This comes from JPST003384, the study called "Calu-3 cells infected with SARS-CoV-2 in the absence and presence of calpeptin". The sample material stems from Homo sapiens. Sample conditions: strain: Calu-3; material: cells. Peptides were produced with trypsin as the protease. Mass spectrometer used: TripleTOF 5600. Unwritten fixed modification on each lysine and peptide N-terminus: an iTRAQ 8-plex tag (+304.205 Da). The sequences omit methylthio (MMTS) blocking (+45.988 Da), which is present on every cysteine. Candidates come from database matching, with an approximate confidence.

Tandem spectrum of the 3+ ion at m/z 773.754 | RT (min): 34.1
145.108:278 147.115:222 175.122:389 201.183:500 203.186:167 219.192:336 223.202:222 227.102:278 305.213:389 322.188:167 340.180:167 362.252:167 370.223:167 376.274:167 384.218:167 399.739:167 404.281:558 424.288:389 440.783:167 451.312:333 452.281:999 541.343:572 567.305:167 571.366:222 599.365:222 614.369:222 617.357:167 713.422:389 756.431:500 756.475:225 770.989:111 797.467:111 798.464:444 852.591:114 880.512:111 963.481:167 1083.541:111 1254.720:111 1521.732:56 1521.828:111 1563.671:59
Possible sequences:
1. VHPEIINENGNPSYK	90%
Calculated monoisotopic mass: 2318.2480 Da
Backbone bonds with an ion: 6 of 14
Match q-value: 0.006
Protein match: Thioredoxin domain-containing protein 12 (TXNDC12, O95881)
Order not fixed by the main ion series: P3-E4, I6-N11, P12-Y14
Labelled peaks: b2 541.343, b1 404.281, y4 798.464, intact tag 305.213, y1 451.312, b4²⁺ 384.218, y4²⁺ 399.739, b5 880.512